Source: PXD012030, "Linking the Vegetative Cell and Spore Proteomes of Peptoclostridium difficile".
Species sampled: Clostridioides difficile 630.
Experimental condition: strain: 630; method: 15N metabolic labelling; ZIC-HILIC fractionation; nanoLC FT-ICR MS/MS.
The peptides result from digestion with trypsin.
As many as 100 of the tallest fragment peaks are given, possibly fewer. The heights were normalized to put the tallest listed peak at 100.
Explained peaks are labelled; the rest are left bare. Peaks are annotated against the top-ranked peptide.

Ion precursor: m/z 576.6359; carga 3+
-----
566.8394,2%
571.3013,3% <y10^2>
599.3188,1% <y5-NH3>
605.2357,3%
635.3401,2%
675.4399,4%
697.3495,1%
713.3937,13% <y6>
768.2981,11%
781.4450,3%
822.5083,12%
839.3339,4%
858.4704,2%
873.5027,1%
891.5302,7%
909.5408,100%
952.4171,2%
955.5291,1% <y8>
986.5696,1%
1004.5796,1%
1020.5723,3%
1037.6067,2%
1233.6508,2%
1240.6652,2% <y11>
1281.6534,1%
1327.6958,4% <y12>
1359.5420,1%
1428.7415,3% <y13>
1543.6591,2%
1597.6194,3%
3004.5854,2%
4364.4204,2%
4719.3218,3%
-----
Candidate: EGITSVGENKPQELAR 0.90
Mods: none | Chemical formula: C72H122N22O27 | Precursor error: +0.5 ppm | Share of listed intensity explained: 14% | Bonds covered: 6 of 15 | Protein match: Pyridoxal phosphate homeostasis protein (CD630_26230, Q182V8) | Position in protein: 52-67 | Stretches of unproven order: E1-I3, G7-E8, N9-K10, P11-R16